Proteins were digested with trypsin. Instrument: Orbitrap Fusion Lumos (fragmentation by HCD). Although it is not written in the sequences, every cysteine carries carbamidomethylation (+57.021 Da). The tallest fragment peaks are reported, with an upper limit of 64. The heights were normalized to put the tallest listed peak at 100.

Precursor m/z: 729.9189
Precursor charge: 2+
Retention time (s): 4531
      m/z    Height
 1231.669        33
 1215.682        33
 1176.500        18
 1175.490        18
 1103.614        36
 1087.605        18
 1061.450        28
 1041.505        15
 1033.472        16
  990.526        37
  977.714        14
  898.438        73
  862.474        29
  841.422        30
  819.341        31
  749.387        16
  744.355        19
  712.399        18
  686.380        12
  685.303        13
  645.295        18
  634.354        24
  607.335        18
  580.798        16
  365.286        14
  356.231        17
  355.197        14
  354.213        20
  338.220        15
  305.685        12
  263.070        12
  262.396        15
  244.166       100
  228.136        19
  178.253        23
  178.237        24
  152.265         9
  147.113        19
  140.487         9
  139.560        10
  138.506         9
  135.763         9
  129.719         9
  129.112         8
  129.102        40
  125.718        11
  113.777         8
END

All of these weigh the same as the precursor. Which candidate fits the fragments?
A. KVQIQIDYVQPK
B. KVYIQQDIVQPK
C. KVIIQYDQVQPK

A.

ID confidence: almost certain
Fragment ions: 129.102 -> y1-H2O, 147.113 -> y1, 228.136 -> int VQ, 244.166 -> y2, 338.220 -> b3-H2O, 354.213 -> y3-H2O, 355.197 -> y3-NH3, 356.231 -> b3, 607.335 -> y10-H2O^2+, 634.354 -> y5, 749.387 -> y6, 862.474 -> y7, 990.526 -> y8, 1087.605 -> b9, 1103.614 -> y9, 1215.682 -> b10, 1231.669 -> y10